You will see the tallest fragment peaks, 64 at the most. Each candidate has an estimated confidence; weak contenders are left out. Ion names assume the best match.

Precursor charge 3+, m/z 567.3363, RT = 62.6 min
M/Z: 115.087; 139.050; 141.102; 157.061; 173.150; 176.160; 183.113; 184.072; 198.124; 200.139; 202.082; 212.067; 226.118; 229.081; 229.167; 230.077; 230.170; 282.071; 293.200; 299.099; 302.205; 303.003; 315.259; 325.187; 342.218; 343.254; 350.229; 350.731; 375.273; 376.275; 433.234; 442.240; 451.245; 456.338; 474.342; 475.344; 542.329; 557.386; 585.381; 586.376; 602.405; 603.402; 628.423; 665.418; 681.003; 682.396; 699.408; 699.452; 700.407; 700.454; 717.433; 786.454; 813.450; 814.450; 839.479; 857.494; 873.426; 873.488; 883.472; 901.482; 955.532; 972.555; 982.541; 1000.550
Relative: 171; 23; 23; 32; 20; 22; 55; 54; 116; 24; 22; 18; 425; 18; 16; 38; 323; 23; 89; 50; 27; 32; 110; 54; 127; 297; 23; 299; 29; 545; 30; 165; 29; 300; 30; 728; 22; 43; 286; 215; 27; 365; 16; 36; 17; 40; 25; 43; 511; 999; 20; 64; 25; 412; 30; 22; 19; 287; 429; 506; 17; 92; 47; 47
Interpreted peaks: 376.275 (y(1)), 475.344 (y(2)), 603.402 (y(3)), 302.205 (y(3)(2+)), 700.454 (y(4)), 350.731 (y(4)(2+)), 343.254 (b(1)), 456.338 (b(2)), 585.381 (b(3)), 700.407 (b(4)), 814.450 (b(5)), 901.482 (b(6)), 1000.550 (b(7)), 586.376 (y(3)-NH3), 342.218 (y(4)-NH3(2+)), 682.396 (b(4)-H2O), 883.472 (b(6)-H2O), 982.541 (b(7)-H2O), 315.259 (a(1)), 557.386 (a(3)), 786.454 (a(5)), 873.488 (a(6)), 972.555 (a(7)), 184.072 (internal-NS-H2O), 198.124 (internal-PQ-CO), 202.082 (internal-NS), 226.118 (internal-PQ), 230.077 (internal-DN), 325.187 (internal-VPQ), 230.170 (whole tag)
Top hit: (tmt)-ILEDNSVPQVK(tmt)
Certainty: 99%
Mods: a TMT 6/10/11-plex tag on the N-terminus and a TMT 6/10/11-plex tag on K11; Chemical formula: C70[13C]8H132N16[15N]2O23; Precursor error: -3.0 ppm; Bonds covered: 10 of 10; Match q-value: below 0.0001; Precursor neutral mass: 1698.987 Da; Order not shown by the fragments: none

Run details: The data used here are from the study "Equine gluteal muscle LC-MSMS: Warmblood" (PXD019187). Sample from Equus caballus. Experimental condition: strain: Warmblood; material: gluteus medius muscle; mixed groups: myofibrillar myopathy and control horses in one TMT10 set; extract: RIPA buffer protein extract, tryptic peptides. The enzyme used for digestion was trypsin. The data come from Q Exactive HF.